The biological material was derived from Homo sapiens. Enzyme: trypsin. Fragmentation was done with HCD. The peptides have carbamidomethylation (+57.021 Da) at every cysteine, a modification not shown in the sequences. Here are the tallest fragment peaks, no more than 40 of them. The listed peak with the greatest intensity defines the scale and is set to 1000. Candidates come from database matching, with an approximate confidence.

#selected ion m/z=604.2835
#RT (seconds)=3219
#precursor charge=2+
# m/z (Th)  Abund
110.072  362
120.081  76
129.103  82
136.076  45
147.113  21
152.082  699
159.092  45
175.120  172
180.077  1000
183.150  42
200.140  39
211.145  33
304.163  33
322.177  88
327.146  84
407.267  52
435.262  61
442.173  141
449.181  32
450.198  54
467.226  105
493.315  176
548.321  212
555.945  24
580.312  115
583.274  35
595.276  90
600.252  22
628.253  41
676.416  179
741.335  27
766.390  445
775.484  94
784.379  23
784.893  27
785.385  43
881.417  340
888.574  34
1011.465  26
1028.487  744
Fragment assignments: y1 = 175.120 | y2 = 304.163 | y3 = 467.226 | y4 = 580.312 | y5 = 766.390 | y6 = 881.417 | y7 = 1028.487 | b1 = 180.077 | b2 = 327.146 | b3 = 442.173 | b4 = 628.253 | b5 = 741.335 | y3-NH3 = 450.198 | y7-NH3 = 1011.465 | a1 = 152.082 | parent-H2O++ = 595.276 | FDW internal = 449.181 | imm(H) = 110.072 | imm(F) = 120.081 | imm(Y) = 136.076 | imm(W) = 159.092
Leading candidate: (ac)-HFDWLYER (99%)
Mods: acetylation on the N-terminus
Monoisotopic mass: 1206.5458 Da
Explained intensity: 78%
Residues the ladder does not order: none